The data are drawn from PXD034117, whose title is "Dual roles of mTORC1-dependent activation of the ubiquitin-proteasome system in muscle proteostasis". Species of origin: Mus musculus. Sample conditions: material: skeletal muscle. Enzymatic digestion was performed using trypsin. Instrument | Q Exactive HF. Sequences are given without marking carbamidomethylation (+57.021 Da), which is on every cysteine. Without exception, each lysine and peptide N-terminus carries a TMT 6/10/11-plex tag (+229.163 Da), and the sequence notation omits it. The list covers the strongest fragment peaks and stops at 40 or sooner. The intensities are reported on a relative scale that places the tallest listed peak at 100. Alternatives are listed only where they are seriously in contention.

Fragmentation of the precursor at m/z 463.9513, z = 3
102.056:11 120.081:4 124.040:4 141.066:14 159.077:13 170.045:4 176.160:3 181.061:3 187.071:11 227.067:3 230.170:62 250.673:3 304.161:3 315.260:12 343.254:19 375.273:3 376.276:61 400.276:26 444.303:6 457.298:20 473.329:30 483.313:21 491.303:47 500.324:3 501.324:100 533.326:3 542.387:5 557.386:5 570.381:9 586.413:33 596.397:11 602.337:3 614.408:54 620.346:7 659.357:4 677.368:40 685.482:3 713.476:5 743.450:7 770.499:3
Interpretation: IGTLVGEDK, high
Formula: C56[13C]8H110N12[15N]2O19 | Intensity explained: 87% | Cleavages seen: 8 of 8 | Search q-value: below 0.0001 | Taxon: Mus musculus | Precursor neutral mass: 1388.832 Da
Annotation: 501.324 [b(3)], 230.170 [whole tag], 376.276 [y(1)], 614.408 [b(4)], 491.303 [y(2)], 677.368 [y(4)], 586.413 [a(4)], 473.329 [a(3)], 400.276 [b(2)], 483.313 [b(3)-H2O], 343.254 [b(1)], 141.066 [internal GT-H2O], 159.077 [internal GT], 315.260 [a(1)], 187.071 [internal GE], 596.397 [b(4)-H2O], 102.056 [immonium E], 620.346 [y(3)], 713.476 [b(5)], 659.357 [y(4)-H2O], 602.337 [y(3)-H2O], 770.499 [b(6)], 685.482 [a(5)]